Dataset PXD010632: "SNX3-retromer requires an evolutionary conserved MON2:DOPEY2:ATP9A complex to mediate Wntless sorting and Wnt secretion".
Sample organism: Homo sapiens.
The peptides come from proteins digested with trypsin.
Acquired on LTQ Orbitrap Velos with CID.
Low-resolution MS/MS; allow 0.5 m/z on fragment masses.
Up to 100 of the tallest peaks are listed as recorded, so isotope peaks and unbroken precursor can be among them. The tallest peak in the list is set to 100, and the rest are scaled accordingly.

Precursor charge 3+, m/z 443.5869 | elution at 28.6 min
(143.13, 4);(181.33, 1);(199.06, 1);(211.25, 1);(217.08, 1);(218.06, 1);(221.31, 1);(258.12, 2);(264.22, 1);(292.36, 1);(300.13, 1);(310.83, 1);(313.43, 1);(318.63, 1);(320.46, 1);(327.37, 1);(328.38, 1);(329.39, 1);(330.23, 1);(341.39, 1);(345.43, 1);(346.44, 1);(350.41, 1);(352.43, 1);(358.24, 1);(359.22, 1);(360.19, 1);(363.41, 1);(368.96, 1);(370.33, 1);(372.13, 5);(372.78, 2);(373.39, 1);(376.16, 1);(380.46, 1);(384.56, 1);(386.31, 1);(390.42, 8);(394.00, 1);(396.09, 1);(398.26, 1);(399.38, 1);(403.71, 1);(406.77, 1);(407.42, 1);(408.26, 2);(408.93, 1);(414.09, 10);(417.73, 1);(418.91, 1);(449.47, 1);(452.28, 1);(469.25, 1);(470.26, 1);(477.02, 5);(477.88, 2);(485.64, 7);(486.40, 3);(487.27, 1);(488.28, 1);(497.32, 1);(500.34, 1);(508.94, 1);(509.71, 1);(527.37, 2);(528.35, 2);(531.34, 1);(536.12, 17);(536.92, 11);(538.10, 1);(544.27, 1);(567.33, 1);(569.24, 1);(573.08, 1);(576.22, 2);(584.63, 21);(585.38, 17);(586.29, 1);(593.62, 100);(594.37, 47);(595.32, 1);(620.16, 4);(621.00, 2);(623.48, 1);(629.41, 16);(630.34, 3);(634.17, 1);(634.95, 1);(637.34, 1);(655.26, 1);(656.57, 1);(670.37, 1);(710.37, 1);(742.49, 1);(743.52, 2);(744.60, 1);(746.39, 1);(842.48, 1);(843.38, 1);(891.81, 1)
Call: AADTQVSETLK[Label:2H(4)]R[Label:13C(6)] (prob. 99%)
PTMs: a SILAC label on K11 and a heavy SILAC label on R12; Formula: C48[13C]6H91[2H]4N17O21; Calculated monoisotopic mass: 1327.7341 Da; Precursor mass error: +3.6 ppm; Explained intensity: 52%; Bond coverage: 5 of 11; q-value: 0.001; Organism: Homo sapiens
Peak identities:
143.13	b2
258.12	b3
372.13	y6²⁺
390.42	y10-H2O³⁺
408.26	y3-H2O
414.09	y11-H2O³⁺
477.02	y8-H2O²⁺
485.64	y8²⁺
536.12	y9²⁺
593.62	y10²⁺
629.41	y11²⁺